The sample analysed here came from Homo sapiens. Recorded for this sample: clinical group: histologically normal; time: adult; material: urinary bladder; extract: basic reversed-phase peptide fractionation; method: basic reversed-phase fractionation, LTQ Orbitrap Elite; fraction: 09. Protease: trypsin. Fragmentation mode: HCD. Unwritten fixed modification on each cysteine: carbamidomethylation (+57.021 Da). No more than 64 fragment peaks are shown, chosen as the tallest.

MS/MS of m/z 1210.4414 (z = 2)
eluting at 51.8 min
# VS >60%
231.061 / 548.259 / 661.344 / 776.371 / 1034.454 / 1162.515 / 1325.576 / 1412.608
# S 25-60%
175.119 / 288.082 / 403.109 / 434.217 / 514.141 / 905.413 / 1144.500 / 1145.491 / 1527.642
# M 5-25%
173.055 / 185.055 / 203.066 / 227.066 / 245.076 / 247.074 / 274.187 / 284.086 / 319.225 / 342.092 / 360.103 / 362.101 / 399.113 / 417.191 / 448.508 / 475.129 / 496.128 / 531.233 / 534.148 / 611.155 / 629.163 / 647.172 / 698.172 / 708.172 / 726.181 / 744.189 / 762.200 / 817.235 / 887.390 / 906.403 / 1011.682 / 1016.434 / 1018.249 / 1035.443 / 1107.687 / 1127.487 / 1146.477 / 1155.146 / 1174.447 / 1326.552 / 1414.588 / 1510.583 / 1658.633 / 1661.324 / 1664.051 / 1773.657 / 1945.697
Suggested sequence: DDEDGDDMDSYQEEDLNCVR - near certain
Mods: only the fixed ones
Formula: C93H138N26O46S2
Monoisotopic mass: 2418.8700 Da
Share of listed intensity explained: 75%
Bonds covered: 17 of 19
Source protein: Kinesin-like protein KIF13A (KIF13A, Q9H1H9)
Position in protein: 1076-1095
Taxon: Homo sapiens
Measured neutral mass: 2418.868 Da
Order taken from the database: G5-D6
Peaks accounted for: y5 = 661.344 | y11 = 1412.608 | y9 = 1162.515 | y8 = 1034.454 | y4 = 548.259 | b2 = 231.061 | y6 = 776.371 | y10 = 1325.576 | y12 = 1527.642 | y7 = 905.413 | y1 = 175.119 | y3 = 434.217 | int DGDD = 403.109 | b5-H2O = 514.141 | y9-NH3 = 1145.491 | y9-H2O = 1144.500 | int DGD = 288.082 | b6 = 647.172 | b3 = 360.103 | b7 = 762.200 | a2 = 203.066 | int DE = 245.076 | y2 = 274.187 | b4 = 475.129 | int DDM = 362.101 | b7-H2O = 744.189 | b6-H2O = 629.163 | b3-H2O = 342.092 | y4-NH3 = 531.233 | int DG = 173.055 | int DE-H2O = 227.066 | int DM = 247.074 | y3-NH3 = 417.191